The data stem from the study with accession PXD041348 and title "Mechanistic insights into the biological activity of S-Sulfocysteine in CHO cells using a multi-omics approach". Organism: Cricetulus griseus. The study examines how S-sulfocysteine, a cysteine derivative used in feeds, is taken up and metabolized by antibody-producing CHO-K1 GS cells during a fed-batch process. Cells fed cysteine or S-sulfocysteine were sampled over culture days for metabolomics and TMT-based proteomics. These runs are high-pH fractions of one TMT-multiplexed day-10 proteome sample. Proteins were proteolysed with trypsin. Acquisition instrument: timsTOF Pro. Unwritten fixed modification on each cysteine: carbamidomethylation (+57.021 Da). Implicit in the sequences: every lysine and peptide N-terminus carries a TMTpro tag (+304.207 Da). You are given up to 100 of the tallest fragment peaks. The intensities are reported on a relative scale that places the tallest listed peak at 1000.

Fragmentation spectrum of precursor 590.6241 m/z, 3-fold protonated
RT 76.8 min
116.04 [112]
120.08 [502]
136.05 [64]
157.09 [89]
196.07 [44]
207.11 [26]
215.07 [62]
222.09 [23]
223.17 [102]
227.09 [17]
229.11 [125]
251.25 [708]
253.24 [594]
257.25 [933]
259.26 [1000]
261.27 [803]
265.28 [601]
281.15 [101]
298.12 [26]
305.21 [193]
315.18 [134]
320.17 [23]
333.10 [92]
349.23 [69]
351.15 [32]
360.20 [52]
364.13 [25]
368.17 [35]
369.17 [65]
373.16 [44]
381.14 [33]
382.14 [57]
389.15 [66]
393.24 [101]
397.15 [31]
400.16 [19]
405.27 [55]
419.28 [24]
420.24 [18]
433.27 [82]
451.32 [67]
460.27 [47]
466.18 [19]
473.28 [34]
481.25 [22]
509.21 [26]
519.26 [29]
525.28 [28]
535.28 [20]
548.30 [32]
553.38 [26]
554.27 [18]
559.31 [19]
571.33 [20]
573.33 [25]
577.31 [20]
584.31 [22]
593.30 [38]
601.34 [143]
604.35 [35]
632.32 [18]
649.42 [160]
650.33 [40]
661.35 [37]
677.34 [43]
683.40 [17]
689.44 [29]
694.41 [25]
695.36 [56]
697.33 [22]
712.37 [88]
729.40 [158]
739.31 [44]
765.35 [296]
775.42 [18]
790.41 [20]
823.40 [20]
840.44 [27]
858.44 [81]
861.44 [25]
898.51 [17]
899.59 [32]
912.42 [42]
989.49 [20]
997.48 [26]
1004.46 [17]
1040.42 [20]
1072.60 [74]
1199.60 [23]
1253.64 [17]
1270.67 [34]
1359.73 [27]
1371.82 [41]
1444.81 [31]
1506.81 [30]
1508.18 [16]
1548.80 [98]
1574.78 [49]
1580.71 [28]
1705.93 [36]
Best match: QCGDFEQQLANR
ID confidence: firm
Formula: C67[13C]7H117N21[15N]2O25S; Calculated monoisotopic mass: 1768.8487 Da; Error: +1.0 ppm; Backbone bonds with an ion: 9 of 11; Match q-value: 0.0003; Precursor neutral mass: 1768.850 Da; Order not fixed by the main ion series: A10-R12
Peak annotations: 120.08 (immonium F), 765.35 (b4), 305.21 (intact tag), 729.40 (y6), 601.34 (y5), 712.37 (y6-NH3), 433.27 (b1), 858.44 (y7), 360.20 (y3), 912.42 (b5), 650.33 (b3), 593.30 (b2), 473.28 (y4), 840.44 (y7-H2O), 584.31 (y5-NH3), 632.32 (b3-H2O)